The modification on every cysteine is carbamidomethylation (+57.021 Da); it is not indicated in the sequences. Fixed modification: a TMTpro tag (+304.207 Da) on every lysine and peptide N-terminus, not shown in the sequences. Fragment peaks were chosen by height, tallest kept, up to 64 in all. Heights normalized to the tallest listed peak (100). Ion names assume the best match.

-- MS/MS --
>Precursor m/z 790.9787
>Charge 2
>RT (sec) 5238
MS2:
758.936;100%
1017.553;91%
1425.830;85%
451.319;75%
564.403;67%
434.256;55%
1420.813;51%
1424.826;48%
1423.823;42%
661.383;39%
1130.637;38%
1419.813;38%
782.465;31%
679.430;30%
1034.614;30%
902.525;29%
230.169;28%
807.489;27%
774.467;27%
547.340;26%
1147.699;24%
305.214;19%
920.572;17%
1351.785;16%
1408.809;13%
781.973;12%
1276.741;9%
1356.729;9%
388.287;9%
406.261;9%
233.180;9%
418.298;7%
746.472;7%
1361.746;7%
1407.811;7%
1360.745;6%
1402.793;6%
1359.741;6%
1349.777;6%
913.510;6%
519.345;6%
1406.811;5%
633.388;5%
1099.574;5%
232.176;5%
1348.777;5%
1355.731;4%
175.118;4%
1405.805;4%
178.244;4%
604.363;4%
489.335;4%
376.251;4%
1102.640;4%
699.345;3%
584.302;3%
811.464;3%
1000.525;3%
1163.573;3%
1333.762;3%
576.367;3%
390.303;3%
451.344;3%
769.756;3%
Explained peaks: 451.32 is y1 +K | 564.40 is y2 +I | 679.43 is y3 +D | 807.49 is y4 +Q | 920.57 is y5 +L | 1034.61 is y6 +N | 1147.70 is y7 +I | 434.26 is b1 +E | 547.34 is b2 +I | 661.38 is b3 +N | 774.47 is b4 +L | 902.53 is b5 +Q | 1017.55 is b6 +D | 1130.64 is b7 +I | 1000.53 is b6-17 | 406.26 is a1 | 519.35 is a2 | 633.39 is a3 | 746.47 is a4 | 1102.64 is a7 | 781.97 is p-18^2 | 782.47 is p-17^2 | 305.21 is whole tag
Possible sequences:
  EINLQDIK, confident
Modifications: only the fixed ones
Calculated monoisotopic mass: 1579.9431 Da
Mass error: -0.1 ppm
Bond coverage: 7 of 7
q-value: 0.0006
From protein: Exocyst complex component 4 (EXOC4, Q96A65)
Protein positions: 257-264
Taxon: Homo sapiens
Precursor neutral mass: 1579.943 Da

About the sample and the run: Species sampled: Homo sapiens. Recorded for this sample: strain: GSC456; material: glioblastoma stem cells; health: glioblastoma; fraction: 04. Digestion enzyme: trypsin. Which instrument and fragmentation? Orbitrap Fusion Lumos and HCD.